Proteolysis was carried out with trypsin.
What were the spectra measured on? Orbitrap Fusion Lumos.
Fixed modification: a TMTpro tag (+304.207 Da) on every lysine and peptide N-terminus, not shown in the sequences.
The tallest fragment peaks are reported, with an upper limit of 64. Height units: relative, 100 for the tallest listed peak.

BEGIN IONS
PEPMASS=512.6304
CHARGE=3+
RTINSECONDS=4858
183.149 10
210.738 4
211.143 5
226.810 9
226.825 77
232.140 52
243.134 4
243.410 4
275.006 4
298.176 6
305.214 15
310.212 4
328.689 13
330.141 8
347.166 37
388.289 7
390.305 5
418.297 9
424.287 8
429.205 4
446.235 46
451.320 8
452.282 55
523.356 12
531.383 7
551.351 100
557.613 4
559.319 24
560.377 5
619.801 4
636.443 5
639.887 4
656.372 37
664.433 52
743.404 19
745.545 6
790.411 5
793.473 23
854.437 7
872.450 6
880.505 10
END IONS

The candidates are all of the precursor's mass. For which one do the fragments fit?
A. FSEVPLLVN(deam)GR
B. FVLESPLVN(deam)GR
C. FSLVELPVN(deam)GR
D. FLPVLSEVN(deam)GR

Select B (FVLESPLVN(deam)GR). For the b and y ions, the match counts are 5 for A, 13 for B, 7 for C and 4 for D.

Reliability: 0.99
Annotation: internal PL-CO 183.149; internal PL 211.143; y2 232.140; internal LE 243.134; internal SPL 298.176; tag ion 305.214; internal PLV 310.212; y6 2+ 328.689; y3-NH3 330.141; y3 347.166; a1 424.287; y4-NH3 429.205; y4 446.235; b1 452.282; a2 523.356; b2 551.351; y5 559.319; a3 636.443; y6 656.372; b3 664.433; y7 743.404; b4 793.473; y8-H2O 854.437; y8 872.450; b5 880.505